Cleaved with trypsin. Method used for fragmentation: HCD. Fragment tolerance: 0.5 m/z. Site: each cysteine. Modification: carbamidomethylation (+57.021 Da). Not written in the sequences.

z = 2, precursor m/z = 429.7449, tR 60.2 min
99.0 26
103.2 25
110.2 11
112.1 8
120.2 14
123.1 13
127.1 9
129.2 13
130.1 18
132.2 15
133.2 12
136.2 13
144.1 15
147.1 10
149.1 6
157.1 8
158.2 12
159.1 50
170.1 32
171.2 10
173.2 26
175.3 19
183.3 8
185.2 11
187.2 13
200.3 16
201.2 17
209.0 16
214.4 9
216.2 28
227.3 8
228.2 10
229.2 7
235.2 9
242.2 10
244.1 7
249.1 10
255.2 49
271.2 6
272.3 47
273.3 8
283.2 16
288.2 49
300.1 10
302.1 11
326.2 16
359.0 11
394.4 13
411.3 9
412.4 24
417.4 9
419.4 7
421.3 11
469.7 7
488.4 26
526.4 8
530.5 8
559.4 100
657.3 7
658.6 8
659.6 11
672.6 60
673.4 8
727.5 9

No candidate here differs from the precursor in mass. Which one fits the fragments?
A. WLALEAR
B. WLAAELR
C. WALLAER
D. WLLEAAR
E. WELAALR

It is B, WLAAELR.

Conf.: 0.99
Fragment annotation:
157.1: y1-H2O
158.2: y1-NH3
175.3: y1
272.3: a2
288.2: y2
300.1: b2
417.4: y3
488.4: y4
559.4: y5
672.6: y6
673.4: y6 M+1